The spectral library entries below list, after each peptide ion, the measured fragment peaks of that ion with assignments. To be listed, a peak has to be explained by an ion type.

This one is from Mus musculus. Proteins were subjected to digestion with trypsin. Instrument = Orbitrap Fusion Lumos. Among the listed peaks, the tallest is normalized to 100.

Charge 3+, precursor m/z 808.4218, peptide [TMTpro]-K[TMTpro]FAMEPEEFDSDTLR
x=120.082 y=19 (imm(F))
x=158.093 y=26 (y1-NH3)
x=175.120 y=61 (y1)
x=305.216 y=39 (whole tag)
x=356.147 y=18 (EPE internal)
x=389.251 y=81 (y3)
x=478.318 y=29 (b3++)
x=543.838 y=24 (b4++)
x=591.312 y=100 (y5)
x=608.363 y=42 (b5++)
x=982.450 y=24 (y8)
x=1208.547 y=67 (y10)
x=1686.742 y=16 (y14)
Reliability: very strong